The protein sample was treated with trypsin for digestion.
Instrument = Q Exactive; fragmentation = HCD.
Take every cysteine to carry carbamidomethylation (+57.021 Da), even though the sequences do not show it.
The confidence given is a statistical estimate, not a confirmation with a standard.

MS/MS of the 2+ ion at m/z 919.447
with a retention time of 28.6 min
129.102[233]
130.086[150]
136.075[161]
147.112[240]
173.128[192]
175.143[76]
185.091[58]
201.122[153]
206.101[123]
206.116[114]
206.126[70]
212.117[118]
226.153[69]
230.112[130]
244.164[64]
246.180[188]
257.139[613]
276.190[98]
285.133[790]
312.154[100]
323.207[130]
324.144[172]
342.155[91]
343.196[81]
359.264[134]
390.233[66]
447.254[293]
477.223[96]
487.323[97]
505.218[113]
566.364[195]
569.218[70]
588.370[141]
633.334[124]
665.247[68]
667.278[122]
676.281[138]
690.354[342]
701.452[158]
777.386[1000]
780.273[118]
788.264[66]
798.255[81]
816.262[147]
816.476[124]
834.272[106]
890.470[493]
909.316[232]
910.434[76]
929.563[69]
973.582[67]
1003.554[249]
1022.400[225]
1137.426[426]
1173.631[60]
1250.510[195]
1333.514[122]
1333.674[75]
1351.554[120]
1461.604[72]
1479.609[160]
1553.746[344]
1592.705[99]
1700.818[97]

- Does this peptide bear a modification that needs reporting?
  Nope.

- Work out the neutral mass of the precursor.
  1836.879 Da, obtained as 2 × (m/z − 1.00728).

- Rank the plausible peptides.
  HFGYCDEIDLTQLVK
Reliability: 0.90

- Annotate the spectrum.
  y1 +K 147.11, y2 +V 246.18, y3 +L 359.26, y4 +Q 487.32, y5 +T 588.37, y6 +L 701.45, y7 +D 816.48, y8 +I 929.56, y10 +DE 1173.63, y13 +GYC 1553.75, y14 +F 1700.82, b2 +HF 285.13, b3 +G 342.16, b4 +Y 505.22, b5 +C 665.25, b6 +D 780.27, b7 +E 909.32, b8 +I 1022.40, b9 +D 1137.43, b9^2 569.22, b10 +L 1250.51, b11 +T 1351.55, b11^2 676.28, b12 +Q 1479.61, b13 +L 1592.71, y1-18 129.10, y1-17 130.09, b3-18 324.14, b11-18^2 667.28, b12-18 1461.60, a2 257.14, a4 477.22, parent-18^2 910.43, int. TQ 230.11, int. LTQ 343.20, Imm-Y 136.08

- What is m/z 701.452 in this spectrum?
  The peak at m/z 701.452 is assigned to y6, which represents the last 6 residues (LTQLVK), charge 1+.

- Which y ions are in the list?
  y1, y2, y3, y4, y5, y6, y7, y8, y10, y13 and y14.

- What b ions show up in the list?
  b2, b3, b4, b5, b6, b7, b8, b9, b10, b11, b12 and b13.